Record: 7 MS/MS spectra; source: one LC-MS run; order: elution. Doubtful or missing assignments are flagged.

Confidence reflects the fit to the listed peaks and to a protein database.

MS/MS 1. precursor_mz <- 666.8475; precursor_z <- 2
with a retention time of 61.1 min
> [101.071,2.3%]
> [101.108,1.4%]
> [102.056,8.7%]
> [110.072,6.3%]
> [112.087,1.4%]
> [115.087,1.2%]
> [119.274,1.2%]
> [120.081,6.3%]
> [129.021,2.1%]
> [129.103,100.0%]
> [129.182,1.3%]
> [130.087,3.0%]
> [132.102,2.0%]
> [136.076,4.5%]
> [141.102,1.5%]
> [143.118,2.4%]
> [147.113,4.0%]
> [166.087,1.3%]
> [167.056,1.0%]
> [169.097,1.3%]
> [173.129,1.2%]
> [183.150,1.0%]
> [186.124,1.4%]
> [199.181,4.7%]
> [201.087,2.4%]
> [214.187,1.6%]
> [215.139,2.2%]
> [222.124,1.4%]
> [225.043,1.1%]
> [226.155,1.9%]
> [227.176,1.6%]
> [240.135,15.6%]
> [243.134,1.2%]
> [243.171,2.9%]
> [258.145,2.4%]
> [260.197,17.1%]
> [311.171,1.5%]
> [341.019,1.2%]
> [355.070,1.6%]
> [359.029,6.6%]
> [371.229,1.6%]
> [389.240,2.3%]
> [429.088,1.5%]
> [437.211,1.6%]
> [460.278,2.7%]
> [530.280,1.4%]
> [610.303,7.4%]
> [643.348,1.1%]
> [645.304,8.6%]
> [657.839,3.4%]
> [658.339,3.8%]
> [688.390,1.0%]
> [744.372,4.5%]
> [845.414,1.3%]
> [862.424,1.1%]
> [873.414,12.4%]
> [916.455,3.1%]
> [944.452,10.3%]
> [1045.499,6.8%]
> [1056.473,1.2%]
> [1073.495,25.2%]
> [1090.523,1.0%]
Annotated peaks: y1 +L (132.102); y2 +K (260.197); y3 +E (389.240); y4 +A (460.278); y6 +VE (688.390); b4 (530.280); b5 +D (645.304); b6 +V (744.372); b7 +E (873.414); b7^2+ (437.211); b8 +A (944.452); b9 +E (1073.495); y2-NH3 (243.171); y3-H2O (371.229); b9-NH3 (1056.473); a8 (916.455); a9 (1045.499); precursor-H2O^2+ (657.839); precursor-NH3^2+ (658.339); imm K (101.108); imm E (102.056); imm R-NH3 (112.087)
Suggested sequence: RLMEDVEAEKL
P(correct): 99%
Elemental formula: C56H97N15O20S
Explained intensity: 38%
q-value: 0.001
Precursor neutral mass: 1331.680 Da

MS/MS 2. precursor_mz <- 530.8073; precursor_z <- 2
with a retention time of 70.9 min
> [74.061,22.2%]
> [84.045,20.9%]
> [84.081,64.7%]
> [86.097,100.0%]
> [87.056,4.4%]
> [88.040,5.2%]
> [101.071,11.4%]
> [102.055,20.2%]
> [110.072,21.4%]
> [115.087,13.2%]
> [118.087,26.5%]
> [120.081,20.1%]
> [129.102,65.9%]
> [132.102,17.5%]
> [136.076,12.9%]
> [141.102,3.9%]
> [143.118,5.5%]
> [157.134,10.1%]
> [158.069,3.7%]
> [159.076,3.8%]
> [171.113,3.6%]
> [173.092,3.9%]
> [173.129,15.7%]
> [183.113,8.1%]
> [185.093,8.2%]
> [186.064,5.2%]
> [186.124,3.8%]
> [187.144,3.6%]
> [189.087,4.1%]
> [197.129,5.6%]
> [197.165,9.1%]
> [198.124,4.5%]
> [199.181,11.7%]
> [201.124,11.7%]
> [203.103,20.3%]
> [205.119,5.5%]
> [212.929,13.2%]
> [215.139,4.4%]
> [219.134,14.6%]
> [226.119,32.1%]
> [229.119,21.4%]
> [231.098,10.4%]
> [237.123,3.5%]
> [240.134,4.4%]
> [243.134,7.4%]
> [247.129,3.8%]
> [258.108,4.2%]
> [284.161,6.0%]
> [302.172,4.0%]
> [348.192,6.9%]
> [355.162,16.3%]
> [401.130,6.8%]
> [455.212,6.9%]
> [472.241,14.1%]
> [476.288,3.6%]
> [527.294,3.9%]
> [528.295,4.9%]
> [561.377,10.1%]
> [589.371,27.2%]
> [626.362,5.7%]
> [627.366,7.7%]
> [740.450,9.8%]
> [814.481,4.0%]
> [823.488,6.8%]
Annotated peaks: y1 +V (118.087); y2 +E (247.129); y4 +PQ (472.241); b4 (476.288); b5 +I (589.371); b7 +PQ (814.481); y2-H2O (229.119); y4-NH3 (455.212); a5 (561.377); internal-IYA (348.192); internal-PQE (355.162); imm E-H2O (84.045); imm K-NH3 (84.081); imm L/I (86.097); imm Q (101.071); imm E (102.055); imm Y (136.076)
Suggested sequence: KIYAIPQEV
P(correct): 99%
Elemental formula: C50H81N11O14
Explained intensity: 44%
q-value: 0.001
Precursor neutral mass: 1059.600 Da

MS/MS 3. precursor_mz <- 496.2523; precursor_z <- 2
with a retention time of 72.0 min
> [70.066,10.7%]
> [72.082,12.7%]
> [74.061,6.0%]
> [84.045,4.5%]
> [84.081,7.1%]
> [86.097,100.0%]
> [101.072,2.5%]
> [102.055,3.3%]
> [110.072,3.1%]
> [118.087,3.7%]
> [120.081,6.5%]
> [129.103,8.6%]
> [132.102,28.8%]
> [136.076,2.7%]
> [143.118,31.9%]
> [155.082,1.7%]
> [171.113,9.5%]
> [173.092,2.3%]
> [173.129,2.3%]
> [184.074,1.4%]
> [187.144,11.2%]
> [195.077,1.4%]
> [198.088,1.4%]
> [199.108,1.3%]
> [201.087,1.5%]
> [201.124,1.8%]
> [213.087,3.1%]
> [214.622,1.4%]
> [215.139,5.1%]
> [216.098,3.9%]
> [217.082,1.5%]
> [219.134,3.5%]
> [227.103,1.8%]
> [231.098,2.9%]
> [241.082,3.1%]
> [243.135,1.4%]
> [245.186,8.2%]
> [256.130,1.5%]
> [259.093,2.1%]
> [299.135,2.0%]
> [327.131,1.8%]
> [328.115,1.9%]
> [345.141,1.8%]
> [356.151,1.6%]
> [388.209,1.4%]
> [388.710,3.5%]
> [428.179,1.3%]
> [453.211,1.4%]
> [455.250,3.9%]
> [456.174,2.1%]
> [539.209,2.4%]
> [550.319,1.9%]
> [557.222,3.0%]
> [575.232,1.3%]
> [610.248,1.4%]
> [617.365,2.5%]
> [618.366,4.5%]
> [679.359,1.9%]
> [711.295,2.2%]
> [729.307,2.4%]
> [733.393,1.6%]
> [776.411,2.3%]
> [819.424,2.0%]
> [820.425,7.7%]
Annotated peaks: y1 +L (132.102); y2 +L (245.186); b2 +EE (259.093); b5 +SQT (575.232); b2-H2O (241.082); b3-H2O (328.115); b4-H2O (456.174); b5-H2O (557.222); b7-H2O (729.307); a1 (102.055); a2 (231.098); internal-TA-H2O (155.082); internal-TA (173.092); internal-TL-CO (187.144); internal-SQ-H2O (198.088); internal-TL (215.139); internal-SQ (216.098); internal-ES (217.082); internal-ESQ-H2O (327.131); internal-ESQ (345.141); imm T (74.061); imm E-H2O (84.045); imm L/I (86.097); imm Q (101.072)
Suggested sequence: EESQTATLL
P(correct): 99%
Elemental formula: C41H70N10O18
Explained intensity: 55%
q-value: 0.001
Precursor neutral mass: 990.490 Da

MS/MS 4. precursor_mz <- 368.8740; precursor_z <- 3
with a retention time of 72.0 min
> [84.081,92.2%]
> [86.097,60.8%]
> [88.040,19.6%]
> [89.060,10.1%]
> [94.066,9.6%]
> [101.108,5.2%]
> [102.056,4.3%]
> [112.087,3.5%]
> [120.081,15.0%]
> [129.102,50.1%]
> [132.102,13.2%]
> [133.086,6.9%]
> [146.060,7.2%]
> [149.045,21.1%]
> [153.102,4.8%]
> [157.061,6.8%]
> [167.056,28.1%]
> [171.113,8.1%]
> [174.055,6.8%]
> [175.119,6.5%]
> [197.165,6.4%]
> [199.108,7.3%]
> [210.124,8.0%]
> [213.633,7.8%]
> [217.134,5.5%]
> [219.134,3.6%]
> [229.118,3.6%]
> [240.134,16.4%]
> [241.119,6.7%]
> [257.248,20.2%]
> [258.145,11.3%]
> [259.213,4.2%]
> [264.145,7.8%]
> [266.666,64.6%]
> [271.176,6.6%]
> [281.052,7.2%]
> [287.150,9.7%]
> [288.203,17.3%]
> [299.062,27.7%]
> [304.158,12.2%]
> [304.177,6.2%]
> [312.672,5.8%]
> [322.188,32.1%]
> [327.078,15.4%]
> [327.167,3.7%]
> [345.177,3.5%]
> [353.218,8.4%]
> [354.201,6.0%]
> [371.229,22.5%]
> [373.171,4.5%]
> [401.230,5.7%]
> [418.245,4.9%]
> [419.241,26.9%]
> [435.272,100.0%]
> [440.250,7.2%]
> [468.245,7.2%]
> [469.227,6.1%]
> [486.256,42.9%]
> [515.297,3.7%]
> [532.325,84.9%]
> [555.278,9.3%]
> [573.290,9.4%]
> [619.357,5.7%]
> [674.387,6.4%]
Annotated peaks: y1 +L (132.102); y2 +R (288.203); y3 +F (435.272); y4 +P (532.325); y4^2+ (266.666); y5 +S (619.357); b2 +KE (258.145); b3 +L (371.229); b4 +D (486.256); b5 +S (573.290); b5^2+ (287.150); y2-NH3 (271.176); y3-NH3 (418.245); y4-NH3 (515.297); b2-H2O (240.134); b2-NH3 (241.119); b3-H2O (353.218); b3-NH3 (354.201); b4-H2O (468.245); b4-NH3 (469.227); b5-H2O (555.278); a1 (101.108); internal-LD (229.118); internal-FR (304.177); internal-PFR (401.230); imm K-NH3 (84.081); imm L/I (86.097); imm D (88.040); imm E (102.056); imm R-NH3 (112.087); imm F (120.081)
Suggested sequence: KELDSPFRL
P(correct): 99%
Elemental formula: C50H81N13O15
Explained intensity: 63%
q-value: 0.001
Precursor neutral mass: 1103.600 Da

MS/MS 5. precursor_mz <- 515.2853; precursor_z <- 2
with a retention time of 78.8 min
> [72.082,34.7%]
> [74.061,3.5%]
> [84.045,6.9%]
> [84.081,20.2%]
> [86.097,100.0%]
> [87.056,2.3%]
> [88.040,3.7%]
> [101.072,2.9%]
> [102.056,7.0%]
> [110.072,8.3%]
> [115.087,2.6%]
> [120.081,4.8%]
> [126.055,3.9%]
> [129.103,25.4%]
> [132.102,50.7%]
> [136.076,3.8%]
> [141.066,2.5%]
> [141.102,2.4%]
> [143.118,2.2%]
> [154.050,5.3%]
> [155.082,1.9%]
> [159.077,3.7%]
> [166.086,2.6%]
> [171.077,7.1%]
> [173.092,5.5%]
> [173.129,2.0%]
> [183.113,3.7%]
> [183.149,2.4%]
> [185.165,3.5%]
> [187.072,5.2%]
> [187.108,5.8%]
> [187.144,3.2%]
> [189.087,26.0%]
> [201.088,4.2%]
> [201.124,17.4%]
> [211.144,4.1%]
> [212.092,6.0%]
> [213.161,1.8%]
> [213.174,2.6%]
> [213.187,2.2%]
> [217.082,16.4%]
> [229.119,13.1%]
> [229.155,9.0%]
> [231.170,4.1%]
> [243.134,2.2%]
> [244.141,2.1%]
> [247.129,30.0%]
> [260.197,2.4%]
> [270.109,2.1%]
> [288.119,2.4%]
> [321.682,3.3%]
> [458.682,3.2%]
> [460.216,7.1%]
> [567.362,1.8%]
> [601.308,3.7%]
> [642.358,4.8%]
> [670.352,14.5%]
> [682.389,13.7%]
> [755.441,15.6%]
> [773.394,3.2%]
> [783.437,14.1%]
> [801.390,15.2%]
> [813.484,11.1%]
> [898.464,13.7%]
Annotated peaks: y1 +L (132.102); y2 +D (247.129); y7 (813.484); b2 +SE (217.082); b4 +SR (460.216); b6 +PL (670.352); b7 +I (783.437); b8 +D (898.464); y2-H2O (229.119); a2 (189.087); a6 (642.358); a7 (755.441); internal-PL-CO (183.149); internal-PL (211.144); internal-SR (244.141); imm E-H2O (84.045); imm L/I (86.097); imm D (88.040); imm E (102.056)
Suggested sequence: SESRPLIDL
P(correct): 99%
Elemental formula: C44H76N12O16
Explained intensity: 56%
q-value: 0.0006
Precursor neutral mass: 1028.556 Da

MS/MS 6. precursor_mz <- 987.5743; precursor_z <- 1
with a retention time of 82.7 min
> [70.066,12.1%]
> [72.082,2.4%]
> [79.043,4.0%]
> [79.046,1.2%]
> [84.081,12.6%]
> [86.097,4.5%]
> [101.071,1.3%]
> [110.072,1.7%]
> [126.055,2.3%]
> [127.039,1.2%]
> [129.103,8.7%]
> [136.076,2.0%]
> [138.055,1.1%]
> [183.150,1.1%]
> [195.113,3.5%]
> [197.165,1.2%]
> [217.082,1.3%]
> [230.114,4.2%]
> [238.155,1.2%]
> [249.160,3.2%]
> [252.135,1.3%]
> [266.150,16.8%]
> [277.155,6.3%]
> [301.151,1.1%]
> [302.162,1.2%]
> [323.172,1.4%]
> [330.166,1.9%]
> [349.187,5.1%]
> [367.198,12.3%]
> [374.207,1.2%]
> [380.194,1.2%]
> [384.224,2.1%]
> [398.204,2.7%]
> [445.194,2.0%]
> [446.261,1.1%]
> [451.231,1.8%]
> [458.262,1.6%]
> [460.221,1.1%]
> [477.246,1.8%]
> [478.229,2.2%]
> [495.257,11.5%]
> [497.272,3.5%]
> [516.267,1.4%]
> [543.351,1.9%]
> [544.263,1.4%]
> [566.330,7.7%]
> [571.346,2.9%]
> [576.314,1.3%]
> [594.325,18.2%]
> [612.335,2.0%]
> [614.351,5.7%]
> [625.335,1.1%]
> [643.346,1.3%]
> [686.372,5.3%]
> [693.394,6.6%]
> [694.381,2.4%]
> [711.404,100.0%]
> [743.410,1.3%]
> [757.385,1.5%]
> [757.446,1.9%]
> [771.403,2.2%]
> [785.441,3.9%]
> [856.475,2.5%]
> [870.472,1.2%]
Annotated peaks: b4 (458.262); b5 +I (571.346); b6 +D (686.372); b7 +V (785.441); b8 +A (856.475); a5 (543.351); a7 (757.446); imm V (72.082); imm K-NH3 (84.081); imm L/I (86.097)
Suggested sequence: KLSEIDVAL
P(correct): 80%
Alternative assignments: TLKDLDVAL (prob. 10%)
Precursor neutral mass: 986.567 Da
Likely also present: YLPPATQVV [z=1] - b2 (277.155); b3 (374.207); y4 (446.261); y6 (614.351); b6 (643.346); y7 (711.404); b7 (771.403); b8 (870.472)

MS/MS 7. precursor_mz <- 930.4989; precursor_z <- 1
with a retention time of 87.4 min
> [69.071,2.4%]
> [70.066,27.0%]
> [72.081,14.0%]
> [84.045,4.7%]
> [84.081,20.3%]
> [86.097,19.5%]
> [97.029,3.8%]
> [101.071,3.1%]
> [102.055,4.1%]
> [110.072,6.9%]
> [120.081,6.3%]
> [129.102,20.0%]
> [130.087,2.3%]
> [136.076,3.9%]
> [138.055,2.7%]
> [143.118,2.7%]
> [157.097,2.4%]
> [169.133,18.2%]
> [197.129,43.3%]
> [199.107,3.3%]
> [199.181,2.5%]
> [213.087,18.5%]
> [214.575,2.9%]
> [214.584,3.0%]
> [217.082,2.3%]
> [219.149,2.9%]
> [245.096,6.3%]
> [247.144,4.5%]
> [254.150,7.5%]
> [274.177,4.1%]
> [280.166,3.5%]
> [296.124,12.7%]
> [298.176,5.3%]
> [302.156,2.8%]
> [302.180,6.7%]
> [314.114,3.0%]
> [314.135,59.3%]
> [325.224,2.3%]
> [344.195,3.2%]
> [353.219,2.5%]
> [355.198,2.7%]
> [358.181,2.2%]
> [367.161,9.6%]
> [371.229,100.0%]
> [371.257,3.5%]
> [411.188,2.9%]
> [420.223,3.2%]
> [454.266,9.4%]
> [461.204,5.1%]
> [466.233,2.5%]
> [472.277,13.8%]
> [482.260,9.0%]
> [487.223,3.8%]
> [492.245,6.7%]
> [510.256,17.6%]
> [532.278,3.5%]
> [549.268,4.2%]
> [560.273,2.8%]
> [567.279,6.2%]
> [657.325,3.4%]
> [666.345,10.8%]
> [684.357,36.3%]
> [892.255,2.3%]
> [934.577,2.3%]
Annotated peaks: y3 +VGV (274.177); y4 +P (371.229); y5 +T (472.277); y7 +PD (684.357); b2 +FV (247.144); b3 +P (344.195); b5 +DT (560.273); b6 +P (657.325); y2-H2O (157.097); y4-H2O (353.219); y5-H2O (454.266); y7-H2O (666.345); a2 (219.149); a5 (532.278); internal-PVG (254.150); internal-TPV-H2O (280.166); internal-PDT-H2O (296.124); internal-TPV (298.176); internal-PDT (314.135); internal-TPVG (355.198); internal-PDTP (411.188); internal-PDTPV (510.256); internal-PDTPVG (567.279); imm P (70.066); imm V (72.081); imm F (120.081)
Suggested sequence: FVPDTPVGV
P(correct): 99%
Elemental formula: C44H67N9O13
Explained intensity: 58%
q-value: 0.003
Precursor neutral mass: 929.492 Da

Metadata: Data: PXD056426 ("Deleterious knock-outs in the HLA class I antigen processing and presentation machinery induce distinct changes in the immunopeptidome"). Species: Homo sapiens. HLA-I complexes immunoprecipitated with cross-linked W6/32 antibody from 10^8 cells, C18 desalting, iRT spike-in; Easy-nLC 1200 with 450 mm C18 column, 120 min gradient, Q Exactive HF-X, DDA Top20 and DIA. Recorded for this sample: strain: HAP1; material: cultured cells; extract: HLA class I immunopeptides (W6/32 immunoprecipitation). No protease was added before measurement. Precursor fragmentation: HCD.